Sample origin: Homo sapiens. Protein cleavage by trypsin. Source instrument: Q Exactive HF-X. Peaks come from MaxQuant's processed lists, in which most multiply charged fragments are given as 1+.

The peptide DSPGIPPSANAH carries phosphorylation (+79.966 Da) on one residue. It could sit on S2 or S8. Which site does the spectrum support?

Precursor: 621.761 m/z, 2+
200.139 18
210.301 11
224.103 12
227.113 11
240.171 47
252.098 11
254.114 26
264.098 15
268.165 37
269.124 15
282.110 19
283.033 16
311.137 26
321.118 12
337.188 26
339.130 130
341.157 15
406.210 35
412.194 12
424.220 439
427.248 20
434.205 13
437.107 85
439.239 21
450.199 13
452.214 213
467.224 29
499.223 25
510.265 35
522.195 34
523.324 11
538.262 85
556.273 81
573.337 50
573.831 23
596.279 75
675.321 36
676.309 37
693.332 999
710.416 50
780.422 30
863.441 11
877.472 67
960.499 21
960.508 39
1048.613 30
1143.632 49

Site = S2; peptide = DS[+79.9663]PGIPPSANAH. b4 at 437.107, y6 at 596.279 and y7 at 693.332: consistent with S2, not with S8.

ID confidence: 99%
Assignments:
y2	227.113
int PGI	268.165
b3-H3PO4	282.110
b2	283.033
b4-H3PO4	339.130
y3	341.157
y4	412.194
b4	437.107
b5-H3PO4	452.214
int PPSAN	467.224
y5	499.223
int PPSANA	538.262
y6	596.279
y7-H2O	675.321
y7-NH3	676.309
y7	693.332
y9	863.441